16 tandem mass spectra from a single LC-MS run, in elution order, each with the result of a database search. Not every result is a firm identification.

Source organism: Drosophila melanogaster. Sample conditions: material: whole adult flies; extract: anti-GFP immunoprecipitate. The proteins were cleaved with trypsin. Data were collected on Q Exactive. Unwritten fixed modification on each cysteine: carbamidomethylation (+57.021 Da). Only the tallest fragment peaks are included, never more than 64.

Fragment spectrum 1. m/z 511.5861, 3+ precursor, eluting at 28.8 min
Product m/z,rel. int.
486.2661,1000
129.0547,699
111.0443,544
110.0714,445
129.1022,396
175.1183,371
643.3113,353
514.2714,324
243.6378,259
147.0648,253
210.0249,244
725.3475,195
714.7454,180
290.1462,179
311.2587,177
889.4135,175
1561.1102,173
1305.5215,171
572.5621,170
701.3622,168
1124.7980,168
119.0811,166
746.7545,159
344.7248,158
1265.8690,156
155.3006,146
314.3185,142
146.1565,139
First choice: GRTQAESTNTPVDR at M+1
P(correct): 90%
Competing matches: none close
Formula: C60H102N22O25; Calculated mass: 1530.7386 Da
Fragment matches: 175.1183 is y(1) | 290.1462 is y(2) | 486.2661 is y(4) | 243.6378 is y(4)^2+ | 701.3622 is y(6) | 514.2714 is b(5) | 643.3113 is b(6)

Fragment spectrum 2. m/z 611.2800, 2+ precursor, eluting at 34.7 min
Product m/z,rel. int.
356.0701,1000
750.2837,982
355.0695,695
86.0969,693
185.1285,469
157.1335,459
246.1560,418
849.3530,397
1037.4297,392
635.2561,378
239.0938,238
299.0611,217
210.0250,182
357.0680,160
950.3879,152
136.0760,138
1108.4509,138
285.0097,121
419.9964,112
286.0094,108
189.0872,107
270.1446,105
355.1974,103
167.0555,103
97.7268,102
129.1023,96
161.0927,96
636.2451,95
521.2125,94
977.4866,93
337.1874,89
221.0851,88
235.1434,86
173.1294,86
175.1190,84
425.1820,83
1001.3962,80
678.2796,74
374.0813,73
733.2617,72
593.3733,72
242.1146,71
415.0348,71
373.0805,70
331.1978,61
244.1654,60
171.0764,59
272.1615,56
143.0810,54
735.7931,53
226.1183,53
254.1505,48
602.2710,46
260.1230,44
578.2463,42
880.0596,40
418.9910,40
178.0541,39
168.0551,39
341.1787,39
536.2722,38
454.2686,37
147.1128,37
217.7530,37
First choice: LASTVN[Deamidated]NCDAR
P(correct): 90%
Competing matches: LASTVNN[Deamidated]CDAR (10%)
Localization is not certain.
Formula: C47H80N16O20S; Calculated mass: 1220.5456 Da
Fragment matches (top candidate): 175.1190 is y(1) | 246.1560 is y(2) | 521.2125 is y(4) | 635.2561 is y(5) | 750.2837 is y(6) | 849.3530 is y(7) | 425.1820 is y(7)^2+ | 1037.4297 is y(9) | 185.1285 is b(2) | 272.1615 is b(3) | 733.2617 is y(6)-17 | 254.1505 is b(3)-18 | 355.1974 is b(4)-18 | 454.2686 is b(5)-18 | 157.1335 is a(2) | 244.1654 is a(3) | 602.2710 is precursor-18^2+ | 161.0927 is int(ST-28) | 171.0764 is int(ST-18) | 189.0872 is int(ST) | 242.1146 is int(AST-18) | 260.1230 is int(AST) | 86.0969 is immonium L/I

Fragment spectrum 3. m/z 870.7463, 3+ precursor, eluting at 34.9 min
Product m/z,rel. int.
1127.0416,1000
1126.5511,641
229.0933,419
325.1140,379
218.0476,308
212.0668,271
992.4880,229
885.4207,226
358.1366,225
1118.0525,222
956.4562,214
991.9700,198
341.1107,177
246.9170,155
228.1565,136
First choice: NNEPATAAAGQNQANQNANKGQNQR at M+1
P(correct): 60%
Competing matches: other (40%)
Fragment matches: 885.4207 is y(16)^2+ | 956.4562 is y(18)^2+ | 991.9700 is y(19)^2+ | 1126.5511 is y(22)^2+ | 229.0933 is b(2) | 358.1366 is b(3) | 1118.0525 is y(22)-17^2+ | 212.0668 is b(2)-17 | 341.1107 is b(3)-17

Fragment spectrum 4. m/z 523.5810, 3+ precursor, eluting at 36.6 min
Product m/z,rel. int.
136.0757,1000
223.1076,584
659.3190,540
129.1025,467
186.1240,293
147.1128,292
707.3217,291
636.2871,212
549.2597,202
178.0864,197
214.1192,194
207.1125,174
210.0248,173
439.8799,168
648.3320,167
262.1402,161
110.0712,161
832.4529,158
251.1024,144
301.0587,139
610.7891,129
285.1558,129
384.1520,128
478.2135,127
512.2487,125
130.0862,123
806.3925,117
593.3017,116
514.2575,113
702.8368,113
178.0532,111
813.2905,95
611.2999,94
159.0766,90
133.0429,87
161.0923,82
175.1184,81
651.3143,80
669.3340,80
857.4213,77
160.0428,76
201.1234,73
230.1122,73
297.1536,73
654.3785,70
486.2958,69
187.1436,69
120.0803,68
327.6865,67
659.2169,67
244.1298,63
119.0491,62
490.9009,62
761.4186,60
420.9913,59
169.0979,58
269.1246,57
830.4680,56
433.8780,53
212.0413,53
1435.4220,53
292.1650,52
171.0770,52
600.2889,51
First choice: YSPGNDKVASASEDK at M+1
P(correct): 99%
Competing matches: none close
Formula: C65H102N18O27; Calculated mass: 1566.7162 Da
Fragment matches: 147.1128 is y(1) | 262.1402 is y(2) | 478.2135 is y(4) | 549.2597 is y(5) | 636.2871 is y(6) | 707.3217 is y(7) | 806.3925 is y(8) | 610.7891 is y(12)^2+ | 659.3190 is y(13)^2+ | 439.8799 is y(13)^3+ | 702.8368 is y(14)^2+ | 251.1024 is b(2) | 129.1025 is y(1)-18 | 130.0862 is y(1)-17 | 244.1298 is y(2)-18 | 223.1076 is a(2) | 159.0766 is int(AS) | 230.1122 is int(ASA) | 269.1246 is int(PGN) | 384.1520 is int(PGND) | 512.2487 is int(PGNDK) | 136.0757 is immonium Y

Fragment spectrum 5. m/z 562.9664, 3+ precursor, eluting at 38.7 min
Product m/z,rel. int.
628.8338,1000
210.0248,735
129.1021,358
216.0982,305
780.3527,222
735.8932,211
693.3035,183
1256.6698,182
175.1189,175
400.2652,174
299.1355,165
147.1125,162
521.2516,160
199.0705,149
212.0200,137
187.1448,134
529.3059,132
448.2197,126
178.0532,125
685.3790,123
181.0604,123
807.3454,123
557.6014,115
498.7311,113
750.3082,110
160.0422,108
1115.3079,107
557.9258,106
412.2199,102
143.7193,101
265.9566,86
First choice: SQTLPATSQKDEPKR at M+1
P(correct): 90%
Competing matches: none close
Formula: C70H120N22O26; Calculated mass: 1684.8744 Da
Fragment matches: 175.1189 is y(1) | 400.2652 is y(3) | 529.3059 is y(4) | 1256.6698 is y(11) | 628.8338 is y(11)^2+ | 685.3790 is y(12)^2+ | 735.8932 is y(13)^2+ | 216.0982 is b(2) | 199.0705 is b(2)-17 | 299.1355 is b(3)-18 | 412.2199 is b(4)-18

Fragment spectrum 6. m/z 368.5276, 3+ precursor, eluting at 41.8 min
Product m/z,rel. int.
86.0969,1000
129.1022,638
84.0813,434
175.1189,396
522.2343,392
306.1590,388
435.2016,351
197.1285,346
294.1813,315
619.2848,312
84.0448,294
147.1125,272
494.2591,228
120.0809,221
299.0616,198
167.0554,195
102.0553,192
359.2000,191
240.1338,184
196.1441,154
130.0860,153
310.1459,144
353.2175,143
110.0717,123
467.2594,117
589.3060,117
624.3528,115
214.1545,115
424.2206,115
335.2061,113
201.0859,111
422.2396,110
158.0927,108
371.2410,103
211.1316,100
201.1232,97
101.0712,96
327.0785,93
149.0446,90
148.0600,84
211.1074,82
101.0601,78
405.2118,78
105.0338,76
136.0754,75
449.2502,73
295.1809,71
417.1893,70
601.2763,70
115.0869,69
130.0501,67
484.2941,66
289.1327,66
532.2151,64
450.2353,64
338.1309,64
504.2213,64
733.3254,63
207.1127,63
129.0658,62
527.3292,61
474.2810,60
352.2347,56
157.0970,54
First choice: QKLNPSEMR at M+1
P(correct): 99%
Competing matches: none close
Formula: C45H79N15O15S; Calculated mass: 1101.5601 Da
Fragment matches: 175.1189 is y(1) | 306.1590 is y(2) | 435.2016 is y(3) | 522.2343 is y(4) | 619.2848 is y(5) | 310.1459 is y(5)^2+ | 733.3254 is y(6) | 484.2941 is b(4) | 158.0927 is y(1)-17 | 289.1327 is y(2)-17 | 417.1893 is y(3)-18 | 504.2213 is y(4)-18 | 601.2763 is y(5)-18 | 240.1338 is b(2)-17 | 120.0809 is b(2)-18^2+ | 352.2347 is b(3)-18 | 353.2175 is b(3)-17 | 467.2594 is b(4)-17 | 101.0712 is a(1) | 84.0448 is immonium E-18 | 84.0813 is immonium K-17 | 86.0969 is immonium L/I | 102.0553 is immonium E

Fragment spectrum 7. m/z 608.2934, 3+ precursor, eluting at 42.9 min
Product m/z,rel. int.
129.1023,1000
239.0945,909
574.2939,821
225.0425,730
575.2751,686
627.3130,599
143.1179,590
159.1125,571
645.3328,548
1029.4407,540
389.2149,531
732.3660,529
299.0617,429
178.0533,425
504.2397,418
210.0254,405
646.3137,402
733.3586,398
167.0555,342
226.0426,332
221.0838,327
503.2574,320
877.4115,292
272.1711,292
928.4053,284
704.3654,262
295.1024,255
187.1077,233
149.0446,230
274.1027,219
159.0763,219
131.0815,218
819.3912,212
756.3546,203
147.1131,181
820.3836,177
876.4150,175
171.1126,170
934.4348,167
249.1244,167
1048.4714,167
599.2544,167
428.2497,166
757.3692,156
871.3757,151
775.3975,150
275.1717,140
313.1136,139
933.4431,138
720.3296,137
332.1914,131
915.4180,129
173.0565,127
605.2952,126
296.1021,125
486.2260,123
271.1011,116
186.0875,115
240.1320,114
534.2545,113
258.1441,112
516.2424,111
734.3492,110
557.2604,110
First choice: AVKEFEAN[Deamidated]GGSSAANGGGAK
P(correct): 75%
Competing matches: AVKEFEANGGSSAANGGGAK at M+1 (10%); other (15%)
Deamidation and a 13C precursor both add about 1 Da.
Fragment matches (top candidate): 147.1131 is y(1) | 275.1717 is y(3) | 332.1914 is y(4) | 389.2149 is y(5) | 503.2574 is y(6) | 574.2939 is y(7) | 645.3328 is y(8) | 732.3660 is y(9) | 819.3912 is y(10) | 876.4150 is y(11) | 933.4431 is y(12) | 1048.4714 is y(13) | 171.1126 is b(2) | 428.2497 is b(4) | 704.3654 is b(6) | 775.3975 is b(7) | 129.1023 is y(1)-18 | 258.1441 is y(3)-17 | 486.2260 is y(6)-17 | 557.2604 is y(7)-17 | 915.4180 is y(12)-18 | 143.1179 is a(2) | 186.0875 is int(GGA) | 534.2545 is int(KEFE)

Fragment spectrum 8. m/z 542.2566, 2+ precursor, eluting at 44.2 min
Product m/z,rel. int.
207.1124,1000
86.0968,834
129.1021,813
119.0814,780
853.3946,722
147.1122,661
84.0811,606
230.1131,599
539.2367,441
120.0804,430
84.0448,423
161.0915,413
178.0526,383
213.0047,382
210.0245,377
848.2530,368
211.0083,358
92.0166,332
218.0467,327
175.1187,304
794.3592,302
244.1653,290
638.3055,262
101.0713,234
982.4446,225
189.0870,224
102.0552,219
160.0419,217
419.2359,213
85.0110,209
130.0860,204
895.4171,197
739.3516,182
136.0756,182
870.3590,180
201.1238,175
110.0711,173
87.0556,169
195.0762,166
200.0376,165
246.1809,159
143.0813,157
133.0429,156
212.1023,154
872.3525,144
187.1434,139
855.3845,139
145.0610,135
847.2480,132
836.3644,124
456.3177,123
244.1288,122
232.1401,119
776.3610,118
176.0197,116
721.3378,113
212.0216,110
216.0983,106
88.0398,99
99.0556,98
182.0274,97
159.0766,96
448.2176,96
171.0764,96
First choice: TQNTVFCGR at M+1
P(correct): 99%
Competing matches: none close
Formula: C44H71N15O15S; Calculated mass: 1081.4975 Da
Fragment matches: 175.1187 is y(1) | 232.1401 is y(2) | 539.2367 is y(4) | 638.3055 is y(5) | 739.3516 is y(6) | 853.3946 is y(7) | 230.1131 is b(2) | 721.3378 is y(6)-18 | 836.3644 is y(7)-17 | 212.1023 is b(2)-18 | 84.0448 is immonium Q-17 | 87.0556 is immonium N | 101.0713 is immonium Q | 120.0804 is immonium F | 133.0429 is immonium C(cam)

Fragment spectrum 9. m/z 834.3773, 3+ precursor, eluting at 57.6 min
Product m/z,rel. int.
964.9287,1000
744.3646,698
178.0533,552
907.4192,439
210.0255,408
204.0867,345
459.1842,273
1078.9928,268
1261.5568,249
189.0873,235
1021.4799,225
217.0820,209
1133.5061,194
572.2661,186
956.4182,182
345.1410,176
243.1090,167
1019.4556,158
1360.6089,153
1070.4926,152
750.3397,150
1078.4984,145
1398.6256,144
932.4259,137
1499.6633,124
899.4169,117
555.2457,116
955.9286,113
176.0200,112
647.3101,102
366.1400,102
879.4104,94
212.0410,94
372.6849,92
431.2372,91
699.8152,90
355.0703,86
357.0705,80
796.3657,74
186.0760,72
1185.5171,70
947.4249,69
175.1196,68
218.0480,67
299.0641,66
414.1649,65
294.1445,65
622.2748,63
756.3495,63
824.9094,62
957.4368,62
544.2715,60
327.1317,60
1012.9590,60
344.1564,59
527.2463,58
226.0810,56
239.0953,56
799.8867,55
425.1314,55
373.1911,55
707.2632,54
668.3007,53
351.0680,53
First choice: SEQNIN[Deamidated]GGTVTHQNSGMPSEQQR at M+1
P(correct): 90%
Competing matches: none close
Formula: C98H158N34O41S; Calculated mass: 2499.1044 Da
Fragment matches: 175.1196 is y(1) | 431.2372 is y(3) | 647.3101 is y(5) | 744.3646 is y(6) | 372.6849 is y(6)^2+ | 932.4259 is y(8) | 1019.4556 is y(9) | 1133.5061 is y(10) | 1261.5568 is y(11) | 1398.6256 is y(12) | 699.8152 is y(12)^2+ | 1499.6633 is y(13) | 750.3397 is y(13)^2+ | 907.4192 is y(17)^2+ | 964.9287 is y(18)^2+ | 1021.4799 is y(19)^2+ | 1078.4984 is y(20)^2+ | 217.0820 is b(2) | 345.1410 is b(3) | 459.1842 is b(4) | 572.2661 is b(5) | 622.2748 is y(11)-18^2+ | 955.9286 is y(18)-18^2+ | 956.4182 is y(18)-17^2+ | 1012.9590 is y(19)-17^2+ | 327.1317 is b(3)-18 | 555.2457 is b(5)-17 | 189.0873 is a(2) | 544.2715 is a(5) | 243.1090 is int(QN) | 1078.9928 is y(20)^2+ iso1

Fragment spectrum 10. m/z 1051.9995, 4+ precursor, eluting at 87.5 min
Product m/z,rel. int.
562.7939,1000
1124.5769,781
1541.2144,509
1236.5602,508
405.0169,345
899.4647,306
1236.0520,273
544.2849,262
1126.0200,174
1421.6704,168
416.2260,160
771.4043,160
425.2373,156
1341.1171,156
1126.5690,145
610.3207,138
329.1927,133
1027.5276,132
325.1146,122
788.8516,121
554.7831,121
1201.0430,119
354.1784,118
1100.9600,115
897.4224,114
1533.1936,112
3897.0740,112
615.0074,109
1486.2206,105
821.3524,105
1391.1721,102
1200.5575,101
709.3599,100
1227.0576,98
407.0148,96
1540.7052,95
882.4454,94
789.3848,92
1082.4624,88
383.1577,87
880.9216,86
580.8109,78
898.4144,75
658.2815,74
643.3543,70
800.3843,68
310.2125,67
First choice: RKDGEVEGEDAESSAQQQQQQAAPIVDGQ[Deamidated]PQQQVQSGPR
P(correct): 20%
Competing matches: RKDGEVEGEDAESSAQQQQQQAAPIVDGQPQQQVQSGPR at M+1 (15%); RKDGEVEGEDAESSAQQQ[Deamidated]QQQAAPIVDGQPQQQVQSGPR (10%); RKDGEVEGEDAESSAQQQQ[Deamidated]QQAAPIVDGQPQQQVQSGPR (10%); other (45%)
Fragment matches (top candidate): 329.1927 is y(3) | 416.2260 is y(4) | 544.2849 is y(5) | 643.3543 is y(6) | 771.4043 is y(7) | 899.4647 is y(8) | 1027.5276 is y(9) | 1124.5769 is y(10) | 562.7939 is y(10)^2+ | 658.2815 is b(12)^2+ | 1200.5575 is b(22)^2+ | 1236.0520 is b(23)^2+ | 1341.1171 is b(25)^2+ | 1541.2144 is b(29)^2+ | 882.4454 is y(8)-17 | 1227.0576 is b(23)-18^2+ | 310.2125 is int(PIV) | 354.1784 is int(PQQ) | 425.2373 is int(PIVD) | 709.3599 is int(PQQQVQ) | 1236.5602 is b(23)^2+ iso1

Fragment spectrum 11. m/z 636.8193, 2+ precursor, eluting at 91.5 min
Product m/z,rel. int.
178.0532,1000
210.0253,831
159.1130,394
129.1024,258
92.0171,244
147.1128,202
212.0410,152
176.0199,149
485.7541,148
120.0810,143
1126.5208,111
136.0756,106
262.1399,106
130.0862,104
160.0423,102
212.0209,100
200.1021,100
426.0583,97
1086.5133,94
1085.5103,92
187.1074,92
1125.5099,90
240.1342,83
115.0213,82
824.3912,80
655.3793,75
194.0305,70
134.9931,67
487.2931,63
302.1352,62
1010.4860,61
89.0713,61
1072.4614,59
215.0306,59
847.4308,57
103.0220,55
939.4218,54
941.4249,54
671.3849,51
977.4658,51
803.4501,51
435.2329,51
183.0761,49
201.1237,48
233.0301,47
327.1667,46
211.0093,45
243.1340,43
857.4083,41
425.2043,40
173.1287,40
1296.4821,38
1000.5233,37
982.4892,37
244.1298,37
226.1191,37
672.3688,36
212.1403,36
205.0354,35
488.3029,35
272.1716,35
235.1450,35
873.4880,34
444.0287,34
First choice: SVDIREFYDK at M+1
P(correct): 99%
Competing matches: none close
Formula: C57H86N14O19; Calculated mass: 1270.6194 Da
Fragment matches: 147.1128 is y(1) | 262.1399 is y(2) | 425.2043 is y(3) | 857.4083 is y(6) | 485.7541 is y(7)^2+ | 187.1074 is b(2) | 302.1352 is b(3) | 847.4308 is b(7) | 1010.4860 is b(8) | 1125.5099 is b(9) | 129.1024 is y(1)-18 | 130.0862 is y(1)-17 | 244.1298 is y(2)-18 | 159.1130 is a(2) | 120.0810 is immonium F | 136.0756 is immonium Y | 1126.5208 is b(9) iso1

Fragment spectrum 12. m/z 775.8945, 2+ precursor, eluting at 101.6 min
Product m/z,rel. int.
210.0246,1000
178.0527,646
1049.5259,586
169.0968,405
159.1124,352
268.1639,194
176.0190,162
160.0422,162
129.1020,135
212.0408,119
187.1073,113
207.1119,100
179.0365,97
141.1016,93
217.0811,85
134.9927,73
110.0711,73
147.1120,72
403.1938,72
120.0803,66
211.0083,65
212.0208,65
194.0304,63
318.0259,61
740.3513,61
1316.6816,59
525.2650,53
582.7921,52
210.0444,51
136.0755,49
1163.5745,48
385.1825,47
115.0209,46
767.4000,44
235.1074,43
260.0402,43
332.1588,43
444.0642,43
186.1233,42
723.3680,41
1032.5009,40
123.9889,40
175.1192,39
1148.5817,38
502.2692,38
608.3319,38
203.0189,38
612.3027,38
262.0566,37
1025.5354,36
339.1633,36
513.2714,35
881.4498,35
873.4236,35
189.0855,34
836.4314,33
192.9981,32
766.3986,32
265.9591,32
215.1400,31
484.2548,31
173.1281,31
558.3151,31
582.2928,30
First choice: SFPAVPANSLQ[Deamidated]QYK
P(correct): 35%
Competing matches: SFPAVPAN[Deamidated]SLQQYK (35%); SFPAVPANSLQQ[Deamidated]YK (30%)
Localization is not certain.
Fragment matches (top candidate): 147.1120 is y(1) | 767.4000 is y(6) | 881.4498 is y(7) | 1049.5259 is y(9) | 525.2650 is y(9)^2+ | 1148.5817 is y(10) | 1316.6816 is y(12) | 235.1074 is b(2) | 332.1588 is b(3) | 403.1938 is b(4) | 502.2692 is b(5) | 129.1020 is y(1)-18 | 1032.5009 is y(9)-17 | 723.3680 is y(13)-18^2+ | 385.1825 is b(4)-18 | 484.2548 is b(5)-18 | 766.3986 is b(8)-18 | 207.1119 is a(2) | 268.1639 is int(PAV) | 120.0803 is immonium F | 136.0755 is immonium Y

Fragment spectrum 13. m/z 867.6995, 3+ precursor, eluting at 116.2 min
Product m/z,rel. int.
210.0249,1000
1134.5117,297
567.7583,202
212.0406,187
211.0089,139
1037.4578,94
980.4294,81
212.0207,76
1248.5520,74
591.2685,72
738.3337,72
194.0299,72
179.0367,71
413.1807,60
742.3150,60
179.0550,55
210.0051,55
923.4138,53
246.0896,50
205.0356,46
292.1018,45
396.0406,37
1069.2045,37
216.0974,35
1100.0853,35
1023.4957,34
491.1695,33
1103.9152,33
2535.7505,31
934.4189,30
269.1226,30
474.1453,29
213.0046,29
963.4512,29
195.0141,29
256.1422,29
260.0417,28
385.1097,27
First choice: MGGMNM[Oxidation]SPWESQNPGGGQFGNNMR at M+1
P(correct): 60%
Competing matches: MGGMNMSPW[Oxidation]ESQNPGGGQFGNNMR at M+1 (20%); MGGMNMSP[Oxidation]WESQNPGGGQFGNNMR at M+1 (10%); other (10%)
Localization is not certain.
Fragment matches (top candidate): 591.2685 is y(5) | 738.3337 is y(6) | 923.4138 is y(8) | 980.4294 is y(9) | 1037.4578 is y(10) | 1134.5117 is y(11) | 567.7583 is y(11)^2+ | 1248.5520 is y(12) | 246.0896 is b(3) | 491.1695 is b(5) | 474.1453 is b(5)-17 | 269.1226 is int(NPG) | 413.1807 is int(PWE) | 742.3150 is int(PWESQN)

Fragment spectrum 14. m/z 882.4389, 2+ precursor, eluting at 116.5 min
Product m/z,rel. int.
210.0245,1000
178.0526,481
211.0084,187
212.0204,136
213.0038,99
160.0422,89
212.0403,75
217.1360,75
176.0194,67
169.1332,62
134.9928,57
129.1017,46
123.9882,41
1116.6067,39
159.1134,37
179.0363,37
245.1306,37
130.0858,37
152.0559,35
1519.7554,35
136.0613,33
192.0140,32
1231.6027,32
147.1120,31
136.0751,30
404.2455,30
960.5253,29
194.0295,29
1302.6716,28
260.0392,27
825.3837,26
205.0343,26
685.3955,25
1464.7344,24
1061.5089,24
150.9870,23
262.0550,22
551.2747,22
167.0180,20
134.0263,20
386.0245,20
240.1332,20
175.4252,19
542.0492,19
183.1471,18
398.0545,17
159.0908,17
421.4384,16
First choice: LMSEADGVEQWIKEK at M+1
P(correct): 80%
Competing matches: other (20%)
Fragment matches: 147.1120 is y(1) | 404.2455 is y(3) | 960.5253 is y(7) | 1116.6067 is y(9) | 1231.6027 is y(10) | 1302.6716 is y(11) | 825.3837 is y(14)^2+ | 245.1306 is b(2) | 129.1017 is y(1)-18 | 130.0858 is y(1)-17 | 685.3955 is y(5)-18 | 217.1360 is a(2) | 159.0908 is immonium W

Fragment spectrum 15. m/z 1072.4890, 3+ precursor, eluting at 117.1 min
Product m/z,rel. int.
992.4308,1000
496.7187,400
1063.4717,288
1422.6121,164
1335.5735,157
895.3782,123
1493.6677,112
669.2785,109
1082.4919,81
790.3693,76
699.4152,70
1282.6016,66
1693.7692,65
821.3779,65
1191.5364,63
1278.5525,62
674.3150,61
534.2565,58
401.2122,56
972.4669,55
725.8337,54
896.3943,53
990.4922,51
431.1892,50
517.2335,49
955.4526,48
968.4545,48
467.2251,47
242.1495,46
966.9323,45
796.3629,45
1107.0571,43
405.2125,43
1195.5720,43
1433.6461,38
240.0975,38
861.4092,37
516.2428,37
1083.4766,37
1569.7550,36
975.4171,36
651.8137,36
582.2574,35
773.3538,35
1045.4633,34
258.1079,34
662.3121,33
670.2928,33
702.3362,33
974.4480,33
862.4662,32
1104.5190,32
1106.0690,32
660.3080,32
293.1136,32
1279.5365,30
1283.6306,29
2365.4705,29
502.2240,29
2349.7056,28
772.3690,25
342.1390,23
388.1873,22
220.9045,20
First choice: QLYEQQSINSQMASLASGSQAPPESDYER at M+1
P(correct): 99%
Competing matches: none close
Formula: C134H208N38O52S; Calculated mass: 3213.4521 Da
Fragment matches: 467.2251 is y(3) | 582.2574 is y(4) | 669.2785 is y(5) | 895.3782 is y(7) | 992.4308 is y(8) | 496.7187 is y(8)^2+ | 1063.4717 is y(9) | 1191.5364 is y(10) | 1278.5525 is y(11) | 1335.5735 is y(12) | 1422.6121 is y(13) | 1493.6677 is y(14) | 1693.7692 is y(16) | 242.1495 is b(2) | 405.2125 is b(3) | 534.2565 is b(4) | 662.3121 is b(5) | 790.3693 is b(6) | 990.4922 is b(8) | 1104.5190 is b(9) | 975.4171 is y(8)-17 | 1045.4633 is y(9)-18 | 388.1873 is b(3)-17 | 516.2428 is b(4)-18 | 517.2335 is b(4)-17 | 772.3690 is b(6)-18 | 773.3538 is b(6)-17 | 972.4669 is b(8)-18 | 1433.6461 is b(12)-17 | 240.0975 is int(EQ-18) | 258.1079 is int(EQ) | 293.1136 is int(YE)

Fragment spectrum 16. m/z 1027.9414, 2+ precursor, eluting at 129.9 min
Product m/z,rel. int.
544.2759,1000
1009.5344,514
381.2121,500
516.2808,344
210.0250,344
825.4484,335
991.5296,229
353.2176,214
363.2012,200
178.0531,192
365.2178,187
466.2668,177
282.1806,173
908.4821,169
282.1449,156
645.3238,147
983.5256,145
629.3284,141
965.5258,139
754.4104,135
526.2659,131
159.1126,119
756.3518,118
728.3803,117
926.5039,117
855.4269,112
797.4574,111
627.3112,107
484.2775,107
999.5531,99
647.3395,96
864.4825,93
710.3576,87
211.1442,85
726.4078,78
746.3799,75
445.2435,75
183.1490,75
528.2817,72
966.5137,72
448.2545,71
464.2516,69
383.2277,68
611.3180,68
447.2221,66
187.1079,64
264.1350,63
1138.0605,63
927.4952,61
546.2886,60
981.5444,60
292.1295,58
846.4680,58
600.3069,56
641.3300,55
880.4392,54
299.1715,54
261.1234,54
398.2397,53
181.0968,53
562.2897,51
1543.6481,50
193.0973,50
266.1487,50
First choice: GYYQDDDDNIVFEDFAK at M+1
P(correct): 55%
Competing matches: other (45%)
Fragment matches: 365.2178 is y(3) | 756.3518 is y(6) | 855.4269 is y(7) | 193.0973 is a(2)